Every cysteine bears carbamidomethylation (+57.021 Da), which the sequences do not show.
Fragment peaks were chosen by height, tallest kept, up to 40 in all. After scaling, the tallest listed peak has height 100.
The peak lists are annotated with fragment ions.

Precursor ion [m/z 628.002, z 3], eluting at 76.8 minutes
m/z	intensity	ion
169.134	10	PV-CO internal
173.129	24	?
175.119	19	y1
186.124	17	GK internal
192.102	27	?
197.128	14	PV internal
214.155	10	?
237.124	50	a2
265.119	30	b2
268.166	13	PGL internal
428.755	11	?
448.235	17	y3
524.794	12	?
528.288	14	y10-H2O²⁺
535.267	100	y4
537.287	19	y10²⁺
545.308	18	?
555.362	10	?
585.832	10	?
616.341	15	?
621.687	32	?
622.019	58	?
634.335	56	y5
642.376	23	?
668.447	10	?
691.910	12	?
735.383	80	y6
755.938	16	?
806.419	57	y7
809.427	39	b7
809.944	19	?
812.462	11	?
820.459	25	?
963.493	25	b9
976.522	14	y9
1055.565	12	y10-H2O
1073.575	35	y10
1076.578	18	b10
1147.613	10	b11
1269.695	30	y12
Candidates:
* YTYGKPVPGLATVSLCR, probability 99%
Modifications: only the fixed ones; Backbone bonds with an ion: 11 of 16; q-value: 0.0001; Organism: Macaca mulatta; Measured neutral mass: 1880.984 Da

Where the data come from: The analysed material came from Macaca mulatta. Experimental condition: material: depleted plasma; health: cortical injury of primary motor cortex; time: 14 days after injury (before second infusion). Proteins were proteolysed with trypsin. How were the spectra acquired? On Orbitrap Fusion Lumos, using HCD.